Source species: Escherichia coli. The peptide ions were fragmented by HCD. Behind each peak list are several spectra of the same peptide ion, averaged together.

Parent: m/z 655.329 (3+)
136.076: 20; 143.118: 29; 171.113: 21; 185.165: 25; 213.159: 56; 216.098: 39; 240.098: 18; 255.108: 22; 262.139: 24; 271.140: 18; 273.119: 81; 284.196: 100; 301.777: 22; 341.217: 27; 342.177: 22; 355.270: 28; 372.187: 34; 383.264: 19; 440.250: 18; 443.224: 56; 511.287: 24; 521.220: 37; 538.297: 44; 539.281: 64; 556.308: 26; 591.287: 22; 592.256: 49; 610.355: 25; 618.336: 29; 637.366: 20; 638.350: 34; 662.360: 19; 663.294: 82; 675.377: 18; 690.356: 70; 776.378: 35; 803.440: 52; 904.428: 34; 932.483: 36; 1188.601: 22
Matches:
- ERFSAVLEQGAIAAGSDDK (0.99)
PTMs: none
Chemical formula: C83H134N24O31
Calculated monoisotopic mass: 1962.9647 Da
Source protein: Putative NAD(P)H nitroreductase YdjA (ydjA, P0ACY1)
Position in protein: 56-74
Organism: Escherichia coli
Peak annotations:
* 216.10 = AGS internal
* 262.14 = y2
* 284.20 = AVL internal
* 521.22 = y5
* 591.29 = b5
* 592.26 = y6
* 662.36 = a6
* 663.29 = y7
* 690.36 = b6
* 776.38 = y8
* 803.44 = b7
* 904.43 = y10
* 932.48 = b8
* 1188.60 = b11